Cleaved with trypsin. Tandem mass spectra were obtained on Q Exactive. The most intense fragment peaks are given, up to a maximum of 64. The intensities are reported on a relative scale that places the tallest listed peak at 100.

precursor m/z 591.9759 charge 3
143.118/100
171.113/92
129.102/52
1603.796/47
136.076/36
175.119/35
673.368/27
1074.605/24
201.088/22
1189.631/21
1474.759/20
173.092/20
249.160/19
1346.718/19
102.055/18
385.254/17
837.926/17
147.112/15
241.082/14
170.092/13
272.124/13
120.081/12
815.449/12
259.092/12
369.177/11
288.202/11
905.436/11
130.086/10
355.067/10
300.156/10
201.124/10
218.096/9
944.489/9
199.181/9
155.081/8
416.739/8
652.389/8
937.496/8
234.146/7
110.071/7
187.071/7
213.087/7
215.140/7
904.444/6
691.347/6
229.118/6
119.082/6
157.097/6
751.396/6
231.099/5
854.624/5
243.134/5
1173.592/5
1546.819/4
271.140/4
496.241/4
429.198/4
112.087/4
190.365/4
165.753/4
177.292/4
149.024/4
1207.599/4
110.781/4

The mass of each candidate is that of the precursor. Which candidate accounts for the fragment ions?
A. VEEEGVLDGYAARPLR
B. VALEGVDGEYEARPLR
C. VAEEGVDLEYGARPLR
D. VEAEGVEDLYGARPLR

C fits best.

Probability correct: 0.99
Ion assignments:
ion	m/z
imm(E)	102.055
imm(R-NH3)	112.087
int(GV-CO)	129.102
imm(Y)	136.076
a_2	143.118
int(GV)	157.097
b_2	171.113
int(AE-CO)	173.092
y_1	175.119
int(EG)	187.071
int(AE)	201.088
int(DL-CO)	201.124
int(LE-CO)	215.140
int(DL)	229.118
int(EE-CO)	231.099
int(EE-H2O)	241.082
int(LE)	243.134
int(EE)	259.092
int(GVD)	272.124
y_2	288.202
b_3	300.156
y_3	385.254
y_7++	416.739
b_4	429.198
y_6-NH3	652.389
y_12++	673.368
y_7-NH3	815.449
y_15++	837.926
y_8-NH3	944.489
y_9	1074.605
y_10	1189.631
y_13	1474.759
y_14	1603.796